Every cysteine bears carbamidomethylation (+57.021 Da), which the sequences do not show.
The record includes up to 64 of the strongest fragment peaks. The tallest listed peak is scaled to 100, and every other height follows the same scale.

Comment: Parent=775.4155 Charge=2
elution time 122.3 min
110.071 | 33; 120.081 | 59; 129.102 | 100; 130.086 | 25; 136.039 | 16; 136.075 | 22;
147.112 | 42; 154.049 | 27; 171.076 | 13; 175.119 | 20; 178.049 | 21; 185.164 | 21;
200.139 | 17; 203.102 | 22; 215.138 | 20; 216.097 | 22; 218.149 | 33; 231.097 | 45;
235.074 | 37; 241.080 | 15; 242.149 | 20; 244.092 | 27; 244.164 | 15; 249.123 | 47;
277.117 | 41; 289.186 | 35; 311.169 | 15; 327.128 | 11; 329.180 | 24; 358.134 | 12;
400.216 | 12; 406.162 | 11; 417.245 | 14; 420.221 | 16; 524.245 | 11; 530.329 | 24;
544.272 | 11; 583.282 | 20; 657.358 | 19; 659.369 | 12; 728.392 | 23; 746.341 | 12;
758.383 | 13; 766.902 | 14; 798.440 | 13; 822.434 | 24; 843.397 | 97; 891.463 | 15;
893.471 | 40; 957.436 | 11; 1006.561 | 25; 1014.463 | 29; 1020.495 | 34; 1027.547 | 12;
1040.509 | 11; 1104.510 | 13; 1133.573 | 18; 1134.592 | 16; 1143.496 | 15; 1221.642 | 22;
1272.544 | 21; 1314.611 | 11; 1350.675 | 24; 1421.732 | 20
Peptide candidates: {"KAESQLAYELQAAK": "firm, 99%"}
PTMs: none
Molecular formula: C68H112N18O23
Monoisotopic mass: 1548.8148 Da
Precursor mass error: +1.1 ppm
Matched intensity: 43%
Cleavages seen: 12 of 13
Precursor neutral mass: 1548.816 Da
Stretches of unproven order: S4-Q5
Peak annotations: 129.102 is y1-H2O, 130.086 is y1-NH3, 136.075 is imm. Y, 147.112 is y1, 200.139 is b2, 218.149 is y2, 289.186 is y3, 311.169 is b3-H2O, 329.180 is b3, 400.216 is y4-NH3, 417.245 is y4, 530.329 is y5, 544.272 is b5, 657.358 is b6, 659.369 is y6, 728.392 is b7, 766.902 is parent-NH3(2+), 822.434 is y7, 891.463 is b8, 893.471 is y8, 1006.561 is y9, 1020.495 is b9, 1133.573 is b10, 1221.642 is y11, 1350.675 is y12, 1421.732 is y13

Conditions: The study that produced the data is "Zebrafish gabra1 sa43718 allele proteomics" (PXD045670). Material from Danio rerio was analysed. Sample conditions: material: whole brain homogenate. The peptides result from digestion with trypsin. Which instrument? Q Exactive.